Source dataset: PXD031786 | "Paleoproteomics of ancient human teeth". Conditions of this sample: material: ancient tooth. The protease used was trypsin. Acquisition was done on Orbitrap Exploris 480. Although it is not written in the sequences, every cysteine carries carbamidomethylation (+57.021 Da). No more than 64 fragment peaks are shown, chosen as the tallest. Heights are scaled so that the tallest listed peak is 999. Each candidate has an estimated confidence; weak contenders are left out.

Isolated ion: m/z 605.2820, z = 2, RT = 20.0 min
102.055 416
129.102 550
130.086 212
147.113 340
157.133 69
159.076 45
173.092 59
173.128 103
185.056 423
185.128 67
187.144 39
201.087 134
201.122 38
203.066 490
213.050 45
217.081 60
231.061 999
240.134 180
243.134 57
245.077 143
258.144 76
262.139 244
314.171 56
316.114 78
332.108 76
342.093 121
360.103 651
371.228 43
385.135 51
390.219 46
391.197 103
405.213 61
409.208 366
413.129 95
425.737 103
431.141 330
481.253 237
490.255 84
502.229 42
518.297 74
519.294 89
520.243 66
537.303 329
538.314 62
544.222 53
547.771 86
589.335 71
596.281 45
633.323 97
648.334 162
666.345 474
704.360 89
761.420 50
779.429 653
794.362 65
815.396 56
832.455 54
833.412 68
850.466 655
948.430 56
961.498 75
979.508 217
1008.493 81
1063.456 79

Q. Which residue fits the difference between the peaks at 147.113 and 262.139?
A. It works out to 115.026, which fits aspartate (D) (residue mass 115.027).

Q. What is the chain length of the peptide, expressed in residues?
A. Number of residues: 10.

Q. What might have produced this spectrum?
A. DDEALEKFDK (confidence 0.99)

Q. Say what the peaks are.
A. b2 = 231.061, y7 = 850.466, y6 = 779.429, b3 = 360.103, y1-H2O = 129.102, a2 = 203.066, y5 = 666.345, immonium E = 102.055, y3 = 409.208, y1 = 147.113, b4 = 431.141, y4 = 537.303, y2 = 262.139, y8-H2O²⁺ = 481.253, y8 = 979.508, y1-NH3 = 130.086, int. EK-H2O = 240.134, y5-H2O = 648.334, int. DE = 245.077, int. EA = 201.087, b3-H2O = 342.093, y7²⁺ = 425.737, y3-H2O = 391.197, b4-H2O = 413.129, y4-H2O = 519.294, y9²⁺ = 547.771, y8²⁺ = 490.255, b9 = 1063.456, int. DEA = 316.114, a3 = 332.108, int. EK = 258.144, y8-H2O = 961.498, int. LEKF = 518.297, int. AL-CO = 157.133, int. AL = 185.128, int. EKFD = 520.243, int. EKF = 405.213, int. DE-CO = 217.081, int. EA-CO = 173.092, int. LE = 243.134, b8 = 948.430, int. EAL = 314.171, y7-H2O = 832.455, b5 = 544.222, y6-H2O = 761.420, y6²⁺ = 390.219, precursor-H2O²⁺ = 596.281, b2-H2O = 213.050, int. LEK = 371.228

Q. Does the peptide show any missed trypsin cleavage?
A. The missed-cleavage count is 1, with no cut after K7.